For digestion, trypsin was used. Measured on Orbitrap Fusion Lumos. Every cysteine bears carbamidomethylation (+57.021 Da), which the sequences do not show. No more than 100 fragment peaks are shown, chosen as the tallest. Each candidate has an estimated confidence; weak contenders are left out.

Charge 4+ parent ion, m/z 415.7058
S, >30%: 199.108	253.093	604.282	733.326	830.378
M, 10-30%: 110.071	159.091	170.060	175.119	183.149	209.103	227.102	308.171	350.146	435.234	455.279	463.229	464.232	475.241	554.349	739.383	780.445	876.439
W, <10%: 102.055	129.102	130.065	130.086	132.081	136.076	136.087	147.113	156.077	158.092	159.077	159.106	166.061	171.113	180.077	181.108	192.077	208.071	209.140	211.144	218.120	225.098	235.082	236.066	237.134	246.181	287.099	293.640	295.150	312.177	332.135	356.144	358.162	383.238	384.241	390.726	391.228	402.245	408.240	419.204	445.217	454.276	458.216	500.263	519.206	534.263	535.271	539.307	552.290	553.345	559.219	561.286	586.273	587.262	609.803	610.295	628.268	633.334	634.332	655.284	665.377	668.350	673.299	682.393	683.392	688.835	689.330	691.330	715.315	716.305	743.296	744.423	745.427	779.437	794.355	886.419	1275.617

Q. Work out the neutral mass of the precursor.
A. 1658.794 Da, obtained as 4 × (m/z − 1.00728).

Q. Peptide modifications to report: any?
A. No, none to report.

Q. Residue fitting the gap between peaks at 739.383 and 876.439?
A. Here the gap is 137.056, a match for histidine (H) with its residue mass of 137.059.

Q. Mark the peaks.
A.
102.06 immonium E
110.07 immonium H
158.09 y1-NH3
159.09 immonium W
175.12 y1
402.25 y3
539.31 y4
552.29 y9^2+
609.80 y10^2+
668.35 y5
688.84 y12^2+
739.38 y6
876.44 y7
1275.62 y11

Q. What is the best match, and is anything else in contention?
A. WPTGDNIHAEHQVR
Probability correct: 0.99

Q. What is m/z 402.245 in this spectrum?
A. What appears at m/z 402.245 is y3, namely the last 3 residues (QVR), charge 1+.

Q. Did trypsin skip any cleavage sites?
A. No missed cleavages.